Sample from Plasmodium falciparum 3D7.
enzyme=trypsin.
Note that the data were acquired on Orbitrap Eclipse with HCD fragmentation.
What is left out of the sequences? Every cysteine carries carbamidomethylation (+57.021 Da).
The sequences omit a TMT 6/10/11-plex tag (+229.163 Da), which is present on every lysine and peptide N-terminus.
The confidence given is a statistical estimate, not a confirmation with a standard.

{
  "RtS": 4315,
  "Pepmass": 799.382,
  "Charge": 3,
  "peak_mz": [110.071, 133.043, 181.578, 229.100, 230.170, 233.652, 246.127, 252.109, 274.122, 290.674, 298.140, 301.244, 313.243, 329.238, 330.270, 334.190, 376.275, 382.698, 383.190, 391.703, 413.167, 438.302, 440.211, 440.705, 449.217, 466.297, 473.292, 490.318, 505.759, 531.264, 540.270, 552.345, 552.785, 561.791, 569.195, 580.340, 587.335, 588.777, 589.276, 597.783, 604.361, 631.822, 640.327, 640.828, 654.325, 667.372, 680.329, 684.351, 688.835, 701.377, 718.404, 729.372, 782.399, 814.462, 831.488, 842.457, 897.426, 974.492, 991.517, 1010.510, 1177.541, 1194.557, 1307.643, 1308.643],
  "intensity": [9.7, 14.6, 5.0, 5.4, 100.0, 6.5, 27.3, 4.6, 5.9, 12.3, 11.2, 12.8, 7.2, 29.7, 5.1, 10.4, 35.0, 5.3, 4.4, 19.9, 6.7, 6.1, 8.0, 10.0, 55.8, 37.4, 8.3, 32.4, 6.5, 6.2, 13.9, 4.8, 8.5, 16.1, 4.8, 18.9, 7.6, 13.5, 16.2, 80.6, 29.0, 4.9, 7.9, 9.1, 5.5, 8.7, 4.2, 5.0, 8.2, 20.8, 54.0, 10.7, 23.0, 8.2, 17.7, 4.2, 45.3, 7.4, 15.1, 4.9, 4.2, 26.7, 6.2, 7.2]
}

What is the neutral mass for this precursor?
Neutral mass: 2395.124 Da; formula: (m/z − 1.00728) × 3.

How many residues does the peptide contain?
Peptide length = 16 residues.

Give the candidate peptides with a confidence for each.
{"VHNSDDLS(ph)DICINNNK": "near certain, 99%"}

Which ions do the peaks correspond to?
110.071 = immonium H, 133.043 = immonium C(cam), 230.170 = tag ion, 233.652 = b2++, 246.127 = IC-CO internal, 252.109 = HN internal, 274.122 = IC internal, 290.674 = b3++, 301.244 = a1, 329.238 = b1, 334.190 = b4++, 376.275 = y1, 382.698 = b5-H2O++, 383.190 = b5-NH3++, 391.703 = b5++, 438.302 = a2, 440.211 = b6-H2O++, 440.705 = b6-NH3++, 449.217 = b6++, 466.297 = b2, 473.292 = y2-NH3, 490.318 = y2, 505.759 = b7++, 540.270 = b8-H3PO4++, 552.345 = a3, 580.340 = b3, 587.335 = y3-NH3, 597.783 = b9-H3PO4++, 604.361 = y3, 654.325 = b10-H3PO4++, 667.372 = b4, 701.377 = y4-NH3, 718.404 = y4, 782.399 = b5, 814.462 = y5-NH3, 831.488 = y5, 897.426 = b6, 974.492 = y6-NH3, 991.517 = y6, 1010.510 = b7, 1194.557 = b9-H3PO4, 1307.643 = b10-H3PO4, 1308.643 = b10-H3PO4 iso1

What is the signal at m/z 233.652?
m/z 233.652 represents b2++, namely the first 2 residues (VH), charge 2+.

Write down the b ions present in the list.
b1, b2, b3, b4, b5, b6 and b7.